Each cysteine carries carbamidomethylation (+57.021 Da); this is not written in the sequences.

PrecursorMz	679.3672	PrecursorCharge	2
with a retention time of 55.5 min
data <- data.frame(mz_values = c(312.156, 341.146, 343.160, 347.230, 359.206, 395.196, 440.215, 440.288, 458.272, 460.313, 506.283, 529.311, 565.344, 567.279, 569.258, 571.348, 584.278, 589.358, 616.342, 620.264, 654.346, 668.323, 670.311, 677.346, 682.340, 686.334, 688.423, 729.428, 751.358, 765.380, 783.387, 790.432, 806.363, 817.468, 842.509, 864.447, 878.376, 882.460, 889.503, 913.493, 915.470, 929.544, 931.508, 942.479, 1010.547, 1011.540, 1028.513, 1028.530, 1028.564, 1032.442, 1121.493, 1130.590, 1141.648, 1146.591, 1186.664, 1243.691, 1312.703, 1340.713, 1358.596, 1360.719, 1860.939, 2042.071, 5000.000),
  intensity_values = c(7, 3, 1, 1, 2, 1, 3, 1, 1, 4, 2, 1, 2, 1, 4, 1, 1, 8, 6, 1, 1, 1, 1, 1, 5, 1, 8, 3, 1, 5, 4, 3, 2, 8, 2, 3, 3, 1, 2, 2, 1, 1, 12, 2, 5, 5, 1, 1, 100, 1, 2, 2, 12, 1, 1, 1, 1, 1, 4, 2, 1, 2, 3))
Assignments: [(312.156, "b3-H2O"), (341.146, "int PNE"), (343.160, "int NEV"), (347.230, "y3"), (440.215, "int PNEV"), (460.313, "y4"), (569.258, "int PNEVE"), (571.348, "y5-H2O"), (589.358, "y5"), (670.311, "b6"), (682.340, "int PNEVEL"), (688.423, "y6"), (751.358, "b7-H2O"), (817.468, "y7"), (913.493, "y8-H2O"), (931.508, "y8"), (1010.547, "y9-H2O"), (1011.540, "y9-NH3"), (1028.564, "y9"), (1141.648, "y10")]
Possible sequences: {"DTLPNEVELTVK": 0.99}
Elemental formula: C59H100N14O22
Calculated mass: 1356.7137 Da
Error: +4.6 ppm
Matched intensity: 70%
Bond coverage: 8 of 11
Measured neutral mass: 1356.720 Da

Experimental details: Origin (species): Adineta vaga. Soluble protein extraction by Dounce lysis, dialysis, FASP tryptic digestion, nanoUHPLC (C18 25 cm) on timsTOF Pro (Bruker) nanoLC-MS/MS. Sample conditions: material: whole animal soluble protein extract. The protease used was trypsin. Acquired on timsTOF Pro.